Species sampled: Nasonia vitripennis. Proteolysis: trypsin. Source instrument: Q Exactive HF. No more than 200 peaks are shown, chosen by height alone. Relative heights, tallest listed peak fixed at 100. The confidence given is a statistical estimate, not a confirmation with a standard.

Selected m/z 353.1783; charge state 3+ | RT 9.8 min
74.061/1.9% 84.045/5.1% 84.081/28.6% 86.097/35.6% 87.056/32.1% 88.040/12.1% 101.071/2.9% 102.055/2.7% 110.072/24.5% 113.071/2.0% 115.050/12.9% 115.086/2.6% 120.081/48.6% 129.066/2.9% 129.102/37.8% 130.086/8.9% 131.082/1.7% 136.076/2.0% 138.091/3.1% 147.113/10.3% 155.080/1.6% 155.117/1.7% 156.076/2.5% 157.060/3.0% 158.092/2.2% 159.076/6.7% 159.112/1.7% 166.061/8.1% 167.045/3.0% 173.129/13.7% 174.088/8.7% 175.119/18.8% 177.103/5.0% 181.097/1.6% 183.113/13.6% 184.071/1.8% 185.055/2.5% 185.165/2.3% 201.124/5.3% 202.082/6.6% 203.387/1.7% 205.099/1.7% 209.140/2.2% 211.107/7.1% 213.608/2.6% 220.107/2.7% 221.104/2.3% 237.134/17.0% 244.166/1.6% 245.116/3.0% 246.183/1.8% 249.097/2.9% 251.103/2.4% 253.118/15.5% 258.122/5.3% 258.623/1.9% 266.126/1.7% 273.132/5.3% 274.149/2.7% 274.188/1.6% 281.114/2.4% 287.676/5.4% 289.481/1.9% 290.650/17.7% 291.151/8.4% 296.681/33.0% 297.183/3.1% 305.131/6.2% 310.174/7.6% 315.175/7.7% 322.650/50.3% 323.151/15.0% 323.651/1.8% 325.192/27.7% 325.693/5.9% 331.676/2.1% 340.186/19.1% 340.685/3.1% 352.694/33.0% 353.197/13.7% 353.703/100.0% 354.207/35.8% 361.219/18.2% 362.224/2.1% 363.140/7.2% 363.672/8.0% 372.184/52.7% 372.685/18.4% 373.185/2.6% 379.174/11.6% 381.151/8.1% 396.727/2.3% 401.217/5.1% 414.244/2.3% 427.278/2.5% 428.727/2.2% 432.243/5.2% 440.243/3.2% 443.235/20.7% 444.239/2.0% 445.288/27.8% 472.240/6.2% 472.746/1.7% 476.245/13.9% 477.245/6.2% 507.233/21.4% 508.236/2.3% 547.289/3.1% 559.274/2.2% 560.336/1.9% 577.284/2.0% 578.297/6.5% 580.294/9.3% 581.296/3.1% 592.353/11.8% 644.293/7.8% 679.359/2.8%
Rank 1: NSIVHQGM(ox)R
Match confidence: 99%
Also possible: none
Modifications: oxidation on M8
Formula: C42H72N16O14S
Monoisotopic mass: 1056.5135 Da
Matched intensity: 38%
Cleavages seen: 7 of 8
Observed mass: 1056.513 Da
Residues whose order the peaks leave open: G7-M8
Fragment ions:
- 84.045: Imm-Q-NH3
- 86.097: Imm-L/I
- 87.056: a1
- 101.071: Imm-Q
- 110.072: Imm-H
- 158.092: y1-NH3
- 174.088: a2
- 175.119: y1
- 184.071: b2-H2O
- 185.055: b2-NH3
- 202.082: b2
- 290.650: y5-CH4SO++
- 291.151: y5-CH4SO++ isotope
- 305.131: y2-NH3
- 315.175: y3-CH4SO
- 322.650: y5++
- 323.151: y5++ isotope
- 323.651: y5++ 2nd isotope
- 340.186: y6-CH4SO++
- 340.685: y6-CH4SO++ isotope
- 363.672: y6-NH3++
- 372.184: y6++
- 372.685: y6++ isotope
- 373.185: y6++ 2nd isotope
- 379.174: y3
- 396.727: y7-CH4SO++
- 428.727: y7++
- 440.243: y8-CH4SO++
- 443.235: y4-CH4SO
- 444.239: y4-CH4SO isotope
- 472.240: y8++
- 472.746: y8++ isotope
- 507.233: y4
- 508.236: y4 isotope
- 580.294: y5-CH4SO
- 581.296: y5-CH4SO isotope
- 644.293: y5
- 679.359: b6